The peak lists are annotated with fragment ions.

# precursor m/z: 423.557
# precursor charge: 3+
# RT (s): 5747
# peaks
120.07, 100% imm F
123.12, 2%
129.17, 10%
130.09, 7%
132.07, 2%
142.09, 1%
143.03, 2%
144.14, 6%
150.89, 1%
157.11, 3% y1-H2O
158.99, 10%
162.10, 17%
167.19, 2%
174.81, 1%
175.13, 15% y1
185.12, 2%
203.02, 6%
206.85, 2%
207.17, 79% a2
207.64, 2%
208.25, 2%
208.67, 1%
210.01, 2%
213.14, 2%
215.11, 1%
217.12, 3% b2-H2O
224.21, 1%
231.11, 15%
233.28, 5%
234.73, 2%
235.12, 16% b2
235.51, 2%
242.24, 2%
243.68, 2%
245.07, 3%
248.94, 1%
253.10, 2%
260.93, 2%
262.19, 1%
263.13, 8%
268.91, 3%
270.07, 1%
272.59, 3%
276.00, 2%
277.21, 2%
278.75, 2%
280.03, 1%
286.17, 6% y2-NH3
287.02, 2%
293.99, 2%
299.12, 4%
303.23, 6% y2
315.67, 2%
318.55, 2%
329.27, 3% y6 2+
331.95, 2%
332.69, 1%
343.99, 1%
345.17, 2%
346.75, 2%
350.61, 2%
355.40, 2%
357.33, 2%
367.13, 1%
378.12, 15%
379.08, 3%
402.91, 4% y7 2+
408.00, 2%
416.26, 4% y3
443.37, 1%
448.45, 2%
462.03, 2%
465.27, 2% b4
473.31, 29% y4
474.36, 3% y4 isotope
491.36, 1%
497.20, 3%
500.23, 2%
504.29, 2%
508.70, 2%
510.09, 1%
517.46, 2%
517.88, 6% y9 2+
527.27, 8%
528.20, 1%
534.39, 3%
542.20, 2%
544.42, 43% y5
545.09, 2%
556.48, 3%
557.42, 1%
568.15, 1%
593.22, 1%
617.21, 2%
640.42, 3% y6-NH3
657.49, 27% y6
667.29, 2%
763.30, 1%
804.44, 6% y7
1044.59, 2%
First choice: SFDDFLAGLKR (99%)
Formula: C58H89N15O17
Calculated monoisotopic mass: 1267.6561 Da
Source protein: Uncharacterized protein (AB1Y20_006499, A0AB34IXM1)
Location: 849-859
Species: Prymnesium parvum
Order not shown by the fragments: S1-F2

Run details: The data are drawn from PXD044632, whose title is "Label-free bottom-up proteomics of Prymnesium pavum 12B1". The sample is from Prymnesium parvum. enzyme=trypsin. Fragmentation by HCD; spectra measured on Orbitrap Fusion. Expect fragment mass errors of up to 0.5 m/z.